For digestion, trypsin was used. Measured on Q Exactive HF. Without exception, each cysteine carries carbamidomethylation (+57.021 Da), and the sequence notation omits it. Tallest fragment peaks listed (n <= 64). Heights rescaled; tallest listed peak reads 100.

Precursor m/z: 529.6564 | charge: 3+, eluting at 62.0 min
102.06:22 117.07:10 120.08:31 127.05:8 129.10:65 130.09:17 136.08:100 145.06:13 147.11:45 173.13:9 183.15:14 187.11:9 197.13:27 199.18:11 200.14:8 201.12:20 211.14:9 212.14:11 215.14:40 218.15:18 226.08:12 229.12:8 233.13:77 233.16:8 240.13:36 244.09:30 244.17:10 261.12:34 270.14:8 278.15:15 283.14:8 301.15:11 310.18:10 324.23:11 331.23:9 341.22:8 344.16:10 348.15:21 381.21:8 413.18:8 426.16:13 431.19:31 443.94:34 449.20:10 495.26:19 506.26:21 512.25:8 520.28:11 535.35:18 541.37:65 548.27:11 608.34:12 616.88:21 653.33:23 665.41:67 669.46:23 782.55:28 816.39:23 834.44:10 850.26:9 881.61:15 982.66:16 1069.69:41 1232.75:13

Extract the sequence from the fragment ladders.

Charge 3+ and m/z 529.6564 put the neutral mass of the precursor at 1585.947 Da.

Take water plus a proton (19.018) as the start and read the y series from the C-terminus:
y1 147.11: +128.09 = K
y2 218.15: +71.04 = A
y3 331.23: +113.08 = L/I
y5 541.37: +210.14 = a gap that fits L/I + P (order open)
y6 669.46: +128.09 = K
y7 782.55: +113.09 = L/I
y8 881.61: +99.06 = V
y9 982.66: +101.05 = T
y10 1069.69: +87.03 = S
y11 1232.75: +163.06 = Y
Subtract the last y ion from the whole peptide (MH+): 354.20 = a gap of unknown composition

Combined: <354.20>YSTVLK<210.14>LAK. These steps give only the mass of each gap. L is written for L/I.

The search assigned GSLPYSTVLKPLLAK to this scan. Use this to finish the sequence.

354.20 Da is GSLP, whose residues add up to 354.190.
210.14 Da is PL, whose residues add up to 210.137.
The peptide's calculated mass is 1585.944 Da.

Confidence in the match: confident, 99%
Peak labels: a2 = 117.07, b2-H2O = 127.05, y1-H2O = 129.10, y1-NH3 = 130.09, Y immonium = 136.08, b2 = 145.06, y1 = 147.11, LP-CO internal = 183.15, y2-H2O = 200.14, y2-NH3 = 201.12, LP internal = 211.14, y2 = 218.15, PY-CO internal = 233.13, b3-H2O = 240.13, PY internal = 261.12, PLL internal = 324.23, y3 = 331.23, PYS internal = 348.15, y12^3 = 443.94, PYST internal = 449.20, y10^2 = 535.35, y5 = 541.37, PYSTV internal = 548.27, y11^2 = 616.88, y12^2 = 665.41, y6 = 669.46, y7 = 782.55, y8 = 881.61, y9 = 982.66, y10 = 1069.69, y11 = 1232.75